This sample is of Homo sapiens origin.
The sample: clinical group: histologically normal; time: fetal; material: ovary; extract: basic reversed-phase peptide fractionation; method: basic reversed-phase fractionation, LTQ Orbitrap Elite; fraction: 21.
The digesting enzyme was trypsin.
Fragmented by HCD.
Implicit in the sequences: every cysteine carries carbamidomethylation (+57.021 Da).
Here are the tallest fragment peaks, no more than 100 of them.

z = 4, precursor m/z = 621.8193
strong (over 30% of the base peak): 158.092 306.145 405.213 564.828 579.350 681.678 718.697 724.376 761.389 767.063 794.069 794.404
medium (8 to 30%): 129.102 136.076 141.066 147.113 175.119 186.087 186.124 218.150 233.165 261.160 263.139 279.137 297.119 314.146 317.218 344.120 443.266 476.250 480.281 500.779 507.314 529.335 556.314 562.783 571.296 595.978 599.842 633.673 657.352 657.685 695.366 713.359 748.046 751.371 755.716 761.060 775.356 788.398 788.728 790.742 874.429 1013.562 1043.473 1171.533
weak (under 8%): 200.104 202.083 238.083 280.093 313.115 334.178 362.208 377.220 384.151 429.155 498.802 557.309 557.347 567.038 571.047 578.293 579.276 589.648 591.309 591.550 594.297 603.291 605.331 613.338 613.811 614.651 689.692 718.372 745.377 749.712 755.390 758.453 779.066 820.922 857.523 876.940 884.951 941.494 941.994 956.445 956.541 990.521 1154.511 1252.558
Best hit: NAQSNALQEREDDRVGLVRGEK (prob. 99%)
Chemical formula: C100H170N36O38; Monoisotopic mass: 2483.2477 Da; Share of listed intensity explained: 34%; Bonds covered: 13 of 21; Protein: Cation-independent mannose-6-phosphate receptor (IGF2R, P11717); Protein's organism: Homo sapiens; Measured neutral mass: 2483.248 Da
Peak annotations: 147.113 y1, 758.453 y7, 857.523 y8, 507.314 y9²⁺, 564.828 y10²⁺, 595.978 y15³⁺, 633.673 y16³⁺, 657.352 y17³⁺, 695.366 y18³⁺, 724.376 y19³⁺, 767.063 y20³⁺, 790.742 y21³⁺, 186.087 b2, 314.146 b3, 956.445 b9, 129.102 y1-H2O, 498.802 y9-NH3²⁺, 556.314 y10-NH3²⁺, 613.338 y11-H2O²⁺, 820.922 y14-NH3²⁺, 884.951 y15-NH3²⁺, 941.494 y16-NH3²⁺, 297.119 b3-NH3, 384.151 b4-NH3, 158.092 a2, 657.685 y17³⁺+i, 941.994 y16-NH3²⁺+i